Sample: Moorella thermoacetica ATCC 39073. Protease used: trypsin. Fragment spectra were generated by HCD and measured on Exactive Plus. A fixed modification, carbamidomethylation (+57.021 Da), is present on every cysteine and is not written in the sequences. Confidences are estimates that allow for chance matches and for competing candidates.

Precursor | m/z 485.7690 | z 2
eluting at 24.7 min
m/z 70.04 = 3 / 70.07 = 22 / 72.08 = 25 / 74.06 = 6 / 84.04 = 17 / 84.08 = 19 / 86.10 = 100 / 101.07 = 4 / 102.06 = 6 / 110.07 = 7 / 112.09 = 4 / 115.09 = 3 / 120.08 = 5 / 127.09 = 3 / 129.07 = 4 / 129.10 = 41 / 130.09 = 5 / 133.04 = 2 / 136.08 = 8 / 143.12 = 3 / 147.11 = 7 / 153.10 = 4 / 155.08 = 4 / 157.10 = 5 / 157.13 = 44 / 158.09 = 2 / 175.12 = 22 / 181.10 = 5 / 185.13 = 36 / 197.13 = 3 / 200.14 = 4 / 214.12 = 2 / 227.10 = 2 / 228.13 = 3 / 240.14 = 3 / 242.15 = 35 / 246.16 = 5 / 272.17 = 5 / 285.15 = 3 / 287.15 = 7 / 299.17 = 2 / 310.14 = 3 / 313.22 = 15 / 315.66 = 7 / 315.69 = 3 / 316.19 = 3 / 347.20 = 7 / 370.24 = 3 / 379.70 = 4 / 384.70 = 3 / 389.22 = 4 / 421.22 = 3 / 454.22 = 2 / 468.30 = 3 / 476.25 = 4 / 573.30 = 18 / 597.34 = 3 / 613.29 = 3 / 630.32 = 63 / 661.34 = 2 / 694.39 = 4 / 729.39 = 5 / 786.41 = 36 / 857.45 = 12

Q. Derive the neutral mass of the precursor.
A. 969.523 Da, obtained as 2 × (m/z − 1.00728).

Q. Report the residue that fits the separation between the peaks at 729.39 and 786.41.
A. Measured gap 57.02 versus residue mass 57.02: a match to glycine (G).

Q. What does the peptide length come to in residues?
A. The peptide has 10 residues.

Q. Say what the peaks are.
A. 175.12 (y1), 246.16 (y2), 347.20 (y3), 476.25 (y4), 573.30 (y5), 287.15 (y5²⁺), 630.32 (y6), 729.39 (y7), 786.41 (y8), 857.45 (y9), 185.13 (b2), 242.15 (b3), 158.09 (y1-NH3), 613.29 (y6-NH3), 384.70 (y8-H2O²⁺), 157.13 (a2), 101.07 (int AG-CO), 127.09 (int GP-CO), 129.07 (int AG), 129.10 (int GV-CO), 155.08 (int GP), 157.10 (int GV), 214.12 (int GVG), 227.10 (int PE), 228.13 (int AGV), 285.15 (int AGVG), 70.07 (immonium P), 72.08 (immonium V), 74.06 (immonium T), 84.04 (immonium E-H2O), 86.10 (immonium L/I), 102.06 (immonium E), 112.09 (immonium R-NH3)

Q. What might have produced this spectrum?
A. LAGVGPETAR - very strong

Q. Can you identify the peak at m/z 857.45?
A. The peak at m/z 857.45 is assigned to y9, which represents the last 9 residues (AGVGPETAR), charge 1+.

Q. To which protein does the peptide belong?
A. Rqc2 homolog RqcH (rqcH, Q2RK36), residues 200 to 209.

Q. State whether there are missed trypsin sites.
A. Missed sites: 0.